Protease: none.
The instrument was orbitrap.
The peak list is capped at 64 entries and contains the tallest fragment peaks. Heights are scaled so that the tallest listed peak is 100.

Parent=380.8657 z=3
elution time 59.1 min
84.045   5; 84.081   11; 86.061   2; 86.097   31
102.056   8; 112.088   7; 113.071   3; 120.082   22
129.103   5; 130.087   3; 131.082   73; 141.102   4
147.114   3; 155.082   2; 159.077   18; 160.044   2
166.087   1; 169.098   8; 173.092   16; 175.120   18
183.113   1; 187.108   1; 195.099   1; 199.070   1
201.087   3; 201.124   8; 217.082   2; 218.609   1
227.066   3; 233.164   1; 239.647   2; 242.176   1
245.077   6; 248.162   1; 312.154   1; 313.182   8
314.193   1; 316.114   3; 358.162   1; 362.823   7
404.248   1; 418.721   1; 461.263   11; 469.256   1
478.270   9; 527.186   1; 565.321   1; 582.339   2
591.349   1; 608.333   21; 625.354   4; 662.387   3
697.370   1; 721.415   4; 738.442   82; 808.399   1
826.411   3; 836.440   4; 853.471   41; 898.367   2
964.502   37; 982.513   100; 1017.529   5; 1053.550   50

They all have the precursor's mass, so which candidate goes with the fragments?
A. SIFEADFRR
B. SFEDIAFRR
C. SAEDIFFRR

C

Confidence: 0.99
Fragment matches: Imm-E-H2O 84.045; Imm-L/I 86.097; Imm-E 102.056; Imm-R-NH3 112.088; Imm-F 120.082; a2 131.082; b2 159.077; internal AE-CO 173.092; y1 175.120; internal AE 201.087; internal ED-CO 217.082; internal ED-H2O 227.066; y3++ 239.647; internal ED 245.077; y4++ 313.182; y2-NH3 314.193; internal AED 316.114; internal EDI 358.162; y6-NH3++ 418.721; y3-NH3 461.263; y4-NH3 608.333; y4 625.354; y5-NH3 721.415; y5 738.442; y6-NH3 836.440; y6 853.471; y7-H2O 964.502; y7 982.513; y8 1053.550